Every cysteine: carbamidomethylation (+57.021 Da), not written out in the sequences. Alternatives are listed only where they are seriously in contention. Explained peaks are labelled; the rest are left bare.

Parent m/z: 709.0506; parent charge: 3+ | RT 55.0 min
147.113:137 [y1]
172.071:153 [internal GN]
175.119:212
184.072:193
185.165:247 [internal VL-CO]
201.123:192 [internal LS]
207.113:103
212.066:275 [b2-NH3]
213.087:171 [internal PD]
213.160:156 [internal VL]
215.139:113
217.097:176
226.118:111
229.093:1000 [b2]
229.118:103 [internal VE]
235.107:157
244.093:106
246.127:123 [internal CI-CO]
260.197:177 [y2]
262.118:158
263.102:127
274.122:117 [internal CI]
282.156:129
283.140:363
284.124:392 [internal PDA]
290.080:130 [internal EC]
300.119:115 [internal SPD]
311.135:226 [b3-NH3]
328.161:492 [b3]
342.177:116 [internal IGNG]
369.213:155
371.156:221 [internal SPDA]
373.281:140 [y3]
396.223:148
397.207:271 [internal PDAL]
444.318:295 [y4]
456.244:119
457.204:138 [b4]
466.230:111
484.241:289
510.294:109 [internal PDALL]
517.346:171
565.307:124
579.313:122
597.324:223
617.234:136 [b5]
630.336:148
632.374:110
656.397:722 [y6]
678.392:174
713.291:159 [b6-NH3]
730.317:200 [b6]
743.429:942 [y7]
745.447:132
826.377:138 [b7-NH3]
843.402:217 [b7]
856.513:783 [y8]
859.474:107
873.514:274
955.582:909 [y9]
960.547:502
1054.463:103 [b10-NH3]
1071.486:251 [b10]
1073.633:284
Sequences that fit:
- NNVECIIGNGVVLSPDALLK (99%)
Modified residues: only the fixed ones; Formula: C92H157N25O30S; Calculated monoisotopic mass: 2124.1249 Da; Error: +2.4 ppm; Organism: Aliivibrio salmonicida; Order not fixed by the main ion series: G8-G10, P15-D16

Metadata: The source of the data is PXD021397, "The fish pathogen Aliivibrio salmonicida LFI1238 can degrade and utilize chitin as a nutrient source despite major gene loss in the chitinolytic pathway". Taxon: Aliivibrio salmonicida LFI1238. The sample: strain: LFI1238; medium: minimal medium with 1% beta-chitin as sole carbon source; time: mid-exponential phase. The digesting enzyme was trypsin. The peptide ions were fragmented by HCD; the mass spectrometer was Q Exactive.